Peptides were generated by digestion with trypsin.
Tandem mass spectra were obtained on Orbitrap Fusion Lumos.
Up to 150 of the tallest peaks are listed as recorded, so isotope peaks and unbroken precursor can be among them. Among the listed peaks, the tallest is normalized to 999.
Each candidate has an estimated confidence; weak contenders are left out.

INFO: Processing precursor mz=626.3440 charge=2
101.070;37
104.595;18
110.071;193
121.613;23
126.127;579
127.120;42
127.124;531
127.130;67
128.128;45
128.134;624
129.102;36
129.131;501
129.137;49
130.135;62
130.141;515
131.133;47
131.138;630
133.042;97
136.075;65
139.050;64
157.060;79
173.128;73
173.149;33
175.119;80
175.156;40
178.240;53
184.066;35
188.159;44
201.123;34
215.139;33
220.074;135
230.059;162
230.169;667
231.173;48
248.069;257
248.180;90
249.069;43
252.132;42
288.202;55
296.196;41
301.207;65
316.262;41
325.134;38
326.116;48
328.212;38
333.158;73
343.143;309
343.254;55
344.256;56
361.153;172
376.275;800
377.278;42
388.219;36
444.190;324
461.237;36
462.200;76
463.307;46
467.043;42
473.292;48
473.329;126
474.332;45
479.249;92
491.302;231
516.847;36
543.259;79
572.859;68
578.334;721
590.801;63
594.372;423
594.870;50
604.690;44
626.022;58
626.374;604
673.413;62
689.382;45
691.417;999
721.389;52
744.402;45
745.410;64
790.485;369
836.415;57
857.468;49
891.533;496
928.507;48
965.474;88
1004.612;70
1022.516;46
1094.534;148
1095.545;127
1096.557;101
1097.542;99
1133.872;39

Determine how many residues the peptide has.
9 residues long.

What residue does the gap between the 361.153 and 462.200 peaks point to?
A difference of 101.047 is observed; it matches threonine (T), residue mass 101.048.

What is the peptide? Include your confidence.
* C(cam)SITVISDK(tmt), probability 99%

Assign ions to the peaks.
{"126.127": "reporter ion", "127.120": "reporter ion", "127.124": "reporter ion", "127.130": "reporter ion", "128.128": "reporter ion", "128.134": "reporter ion", "129.131": "reporter ion", "129.137": "reporter ion", "130.135": "reporter ion", "130.141": "reporter ion", "131.133": "reporter ion", "131.138": "reporter ion", "133.042": "a1", "173.128": "internal SI-CO", "201.123": "internal SI", "215.139": "internal IT", "220.074": "a2", "230.059": "b2-H2O", "230.169": "tag ion", "231.173": "tag ion 13C", "248.069": "b2", "333.158": "a3", "343.143": "b3-H2O", "361.153": "b3", "376.275": "y1", "377.278": "y1 13C", "444.190": "b4-H2O", "462.200": "b4", "473.292": "y2-H2O", "491.302": "y2", "543.259": "b5-H2O", "578.334": "y3", "673.413": "y4-H2O", "691.417": "y4", "790.485": "y5", "891.533": "y6", "1004.612": "y7"}

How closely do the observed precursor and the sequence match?
From the calculated m/z, 626.3444, an error of -0.7 ppm follows.

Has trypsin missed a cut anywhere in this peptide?
It has none.

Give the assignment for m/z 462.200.
m/z 462.200 is labelled b4, which refers to the first 4 residues (CSIT), charge 1+.

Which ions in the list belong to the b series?
b2, b3 and b4.